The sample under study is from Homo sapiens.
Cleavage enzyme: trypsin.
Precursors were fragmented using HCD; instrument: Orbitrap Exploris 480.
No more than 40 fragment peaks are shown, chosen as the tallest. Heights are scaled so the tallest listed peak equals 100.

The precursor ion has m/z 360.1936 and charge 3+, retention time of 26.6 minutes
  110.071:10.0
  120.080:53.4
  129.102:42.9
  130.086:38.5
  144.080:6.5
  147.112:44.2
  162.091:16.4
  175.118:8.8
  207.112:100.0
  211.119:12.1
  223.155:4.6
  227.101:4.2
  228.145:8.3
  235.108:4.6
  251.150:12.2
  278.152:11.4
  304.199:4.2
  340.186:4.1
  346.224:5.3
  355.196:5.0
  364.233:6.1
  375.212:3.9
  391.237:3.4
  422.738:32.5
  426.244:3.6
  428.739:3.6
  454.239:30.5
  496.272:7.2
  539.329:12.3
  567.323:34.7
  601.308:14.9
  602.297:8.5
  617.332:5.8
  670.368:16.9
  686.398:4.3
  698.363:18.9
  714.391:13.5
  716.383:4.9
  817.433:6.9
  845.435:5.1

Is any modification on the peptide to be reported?
No modification to report.

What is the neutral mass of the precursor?
In daltons, 1077.559, from (m/z − 1.00728) × 3.

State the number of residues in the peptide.
9 residues long.

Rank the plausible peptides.
1. SFARPELMK	very high

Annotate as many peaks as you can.
147.112 is y1+; 278.152 is y2+; 391.237 is y3+; 617.332 is y5+; 422.738 is y7++; 496.272 is y8++; 235.108 is b2+; 129.102 is y1-H2O+; 130.086 is y1-NH3+; 207.112 is a2+; 227.101 is PE internal; 228.145 is AR internal; 340.186 is PEL internal; 375.212 is FAR internal; 454.239 is ARPE internal; 120.080 is F immonium

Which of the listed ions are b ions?
b2.